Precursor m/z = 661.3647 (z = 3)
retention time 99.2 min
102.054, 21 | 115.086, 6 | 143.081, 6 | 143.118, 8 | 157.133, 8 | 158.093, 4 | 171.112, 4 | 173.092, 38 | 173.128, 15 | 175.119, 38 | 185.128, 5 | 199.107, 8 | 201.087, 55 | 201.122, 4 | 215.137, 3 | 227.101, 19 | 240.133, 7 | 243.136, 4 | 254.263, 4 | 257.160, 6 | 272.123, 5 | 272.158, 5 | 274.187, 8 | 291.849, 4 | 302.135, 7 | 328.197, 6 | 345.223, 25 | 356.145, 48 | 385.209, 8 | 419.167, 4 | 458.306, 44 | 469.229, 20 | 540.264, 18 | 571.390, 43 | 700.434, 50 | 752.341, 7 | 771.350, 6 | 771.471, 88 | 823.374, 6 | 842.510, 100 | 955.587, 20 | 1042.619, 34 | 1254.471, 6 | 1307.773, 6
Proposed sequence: AETPEEIAVSIAAELIAVR
Confidence: 99%
Modifications: none | Elemental formula: C87H148N22O30 | Backbone bonds with an ion: 12 of 18
Peaks accounted for:
- 102.054: Imm-E
- 115.086: int AA-CO
- 143.081: int AA
- 143.118: int AV-CO
- 157.133: int IA-CO
- 158.093: y1-NH3
- 171.112: int AV
- 173.092: a2
- 173.128: int SI-CO
- 175.119: y1
- 185.128: int IA
- 199.107: int TP
- 201.087: b2
- 201.122: int SI
- 215.137: int EI-CO
- 227.101: int PE
- 243.136: int EI
- 257.160: y2-NH3
- 272.123: int AAE
- 272.158: int SIA
- 274.187: y2
- 302.135: b3
- 328.197: y3-NH3
- 345.223: y3
- 356.145: int PEE
- 385.209: int IAAE
- 458.306: y4
- 469.229: int PEEI
- 540.264: int PEEIA
- 571.390: y5
- 700.434: y6
- 752.341: b7-H2O
- 771.471: y7
- 823.374: b8-H2O
- 842.510: y8
- 955.587: y9
- 1042.619: y10

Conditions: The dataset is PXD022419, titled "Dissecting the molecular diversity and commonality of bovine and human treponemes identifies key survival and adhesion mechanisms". The sample: material: cell pellet. The protease used was trypsin. Mass spectrometer: Q Exactive.